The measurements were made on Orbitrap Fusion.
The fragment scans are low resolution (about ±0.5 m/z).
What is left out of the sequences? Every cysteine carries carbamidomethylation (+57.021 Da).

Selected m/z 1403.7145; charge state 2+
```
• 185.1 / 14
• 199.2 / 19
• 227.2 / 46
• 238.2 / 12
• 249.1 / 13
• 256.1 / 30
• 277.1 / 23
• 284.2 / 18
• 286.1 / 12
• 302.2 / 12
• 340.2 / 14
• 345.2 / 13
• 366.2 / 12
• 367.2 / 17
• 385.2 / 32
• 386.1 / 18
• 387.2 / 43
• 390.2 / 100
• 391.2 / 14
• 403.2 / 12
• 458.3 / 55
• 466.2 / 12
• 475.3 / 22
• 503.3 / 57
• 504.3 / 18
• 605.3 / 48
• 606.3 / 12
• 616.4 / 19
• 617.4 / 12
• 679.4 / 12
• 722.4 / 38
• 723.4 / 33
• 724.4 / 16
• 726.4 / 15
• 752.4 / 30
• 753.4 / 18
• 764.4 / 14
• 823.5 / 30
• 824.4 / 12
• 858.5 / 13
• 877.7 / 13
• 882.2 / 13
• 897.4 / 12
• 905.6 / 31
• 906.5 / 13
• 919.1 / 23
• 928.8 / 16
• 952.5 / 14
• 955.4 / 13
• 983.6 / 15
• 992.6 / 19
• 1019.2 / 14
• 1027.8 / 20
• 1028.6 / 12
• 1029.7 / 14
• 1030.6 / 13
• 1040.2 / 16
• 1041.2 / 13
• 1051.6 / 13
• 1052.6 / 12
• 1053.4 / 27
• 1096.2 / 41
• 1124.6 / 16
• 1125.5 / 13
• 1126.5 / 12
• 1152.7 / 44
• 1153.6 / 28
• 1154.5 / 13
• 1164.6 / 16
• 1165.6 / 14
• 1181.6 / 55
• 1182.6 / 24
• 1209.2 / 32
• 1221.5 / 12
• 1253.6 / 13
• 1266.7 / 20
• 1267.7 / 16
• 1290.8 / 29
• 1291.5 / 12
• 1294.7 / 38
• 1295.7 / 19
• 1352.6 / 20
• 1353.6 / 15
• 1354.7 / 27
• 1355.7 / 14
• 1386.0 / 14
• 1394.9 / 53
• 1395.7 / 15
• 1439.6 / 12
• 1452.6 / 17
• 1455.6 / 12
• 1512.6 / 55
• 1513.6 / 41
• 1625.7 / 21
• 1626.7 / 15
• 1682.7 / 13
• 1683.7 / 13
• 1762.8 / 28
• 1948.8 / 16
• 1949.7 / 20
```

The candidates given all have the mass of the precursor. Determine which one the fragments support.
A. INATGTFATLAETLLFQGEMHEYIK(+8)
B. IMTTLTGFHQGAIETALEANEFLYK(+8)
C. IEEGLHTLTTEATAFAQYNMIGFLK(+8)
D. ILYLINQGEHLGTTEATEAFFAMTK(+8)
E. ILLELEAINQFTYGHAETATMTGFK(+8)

It is D, ILYLINQGEHLGTTEATEAFFAMTK(+8). Matched b and y ions stand at 5 for A, 1 for B, 2 for C, 33 for D and 6 for E.

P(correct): 99%
Ion assignments:
256.1,y2
387.2,y3
458.3,y4
605.3,y5
752.4,y6
823.5,y7
952.5,y8
1053.4,y9
1124.6,y10
1253.6,y11
1354.7,y12
1455.6,y13
1512.6,y14
1625.7,y15
1762.8,y16
882.2,y16++
1096.2,y20++
1152.7,y21++
1209.2,y22++
1290.8,y23++
227.2,b2
390.2,b3
503.3,b4
616.4,b5
858.5,b7
1181.6,b10
1294.7,b11
1452.6,b13
1682.7,b15
238.2,y2-H2O
1164.6,b10-NH3
199.2,a2
475.3,a4
1266.7,a11
1394.9,prec-H2O++
391.2,b3 iso1
504.3,b4 iso1
606.3,y5 iso1
753.4,y6 iso1
824.4,y7 iso1
1125.5,y10 iso1
1165.6,b10-NH3 iso1
1182.6,b10 iso1
1295.7,b11 iso1
1355.7,y12 iso1
1513.6,y14 iso1
1626.7,y15 iso1
1683.7,b15 iso1